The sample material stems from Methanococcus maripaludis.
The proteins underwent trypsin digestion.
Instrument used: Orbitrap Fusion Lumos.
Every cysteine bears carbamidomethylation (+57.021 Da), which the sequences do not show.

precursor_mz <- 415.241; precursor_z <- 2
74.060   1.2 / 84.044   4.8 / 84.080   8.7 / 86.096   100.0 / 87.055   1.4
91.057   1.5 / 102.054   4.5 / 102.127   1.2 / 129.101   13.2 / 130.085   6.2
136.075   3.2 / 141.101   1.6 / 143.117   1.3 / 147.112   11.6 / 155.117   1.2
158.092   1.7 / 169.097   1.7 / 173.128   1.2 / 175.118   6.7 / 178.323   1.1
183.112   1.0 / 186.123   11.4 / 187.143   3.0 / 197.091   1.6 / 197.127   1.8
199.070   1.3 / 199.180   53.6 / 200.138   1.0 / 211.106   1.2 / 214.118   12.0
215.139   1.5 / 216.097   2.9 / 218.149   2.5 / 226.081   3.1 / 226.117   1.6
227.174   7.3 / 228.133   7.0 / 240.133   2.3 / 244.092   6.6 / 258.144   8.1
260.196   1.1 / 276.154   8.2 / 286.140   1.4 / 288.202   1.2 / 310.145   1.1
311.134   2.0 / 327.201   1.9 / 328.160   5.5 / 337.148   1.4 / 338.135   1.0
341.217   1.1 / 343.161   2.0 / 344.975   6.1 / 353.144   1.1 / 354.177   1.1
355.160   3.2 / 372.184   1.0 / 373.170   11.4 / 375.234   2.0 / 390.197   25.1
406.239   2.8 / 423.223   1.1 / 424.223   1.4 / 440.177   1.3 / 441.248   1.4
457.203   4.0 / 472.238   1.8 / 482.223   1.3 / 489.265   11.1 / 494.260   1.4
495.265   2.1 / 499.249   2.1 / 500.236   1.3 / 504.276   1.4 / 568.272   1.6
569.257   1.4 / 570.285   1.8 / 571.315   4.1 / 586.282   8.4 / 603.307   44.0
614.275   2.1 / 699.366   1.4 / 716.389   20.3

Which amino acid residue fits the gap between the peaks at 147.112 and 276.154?
The gap comes to 129.042. The residue that fits is glutamate (E), residue mass 129.043.

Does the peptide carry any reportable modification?
No, there is none to report.

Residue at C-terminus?
That is lysine (K).

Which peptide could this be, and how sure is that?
{"IINVNEK": "99%"}

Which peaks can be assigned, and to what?
mz,ion
84.044,Imm-E-H2O
84.080,Imm-K-NH3
86.096,Imm-L/I
87.055,Imm-N
102.054,Imm-E
129.101,y1-H2O
130.085,y1-NH3
147.112,y1
186.123,int(NV-CO)
199.180,a2
200.138,int(IN-CO)
214.118,int(NV)
216.097,int(NE-CO)
226.081,int(NE-H2O)
227.174,b2
228.133,int(IN)
244.092,int(NE)
258.144,y2-H2O
276.154,y2
327.201,int(INV)
328.160,int(NVN)
341.217,b3
343.161,int(VNE)
372.184,y3-H2O
373.170,y3-NH3
390.197,y3
406.239,p-H2O 2+
457.203,int(NVNE)
472.238,y4-NH3
489.265,y4
586.282,y5-NH3
603.307,y5
699.366,y6-NH3
716.389,y6

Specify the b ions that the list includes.
b2 and b3.

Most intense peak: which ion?
m/z 86.096 corresponds to Imm-L/I, i.e. the immonium ion of leucine or isoleucine.

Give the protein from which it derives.
Archaeal Rqc2 homolog aRqcH (rqcH, A0A8T4H058), residues 383 to 389.

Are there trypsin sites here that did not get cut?
Missed sites: 0.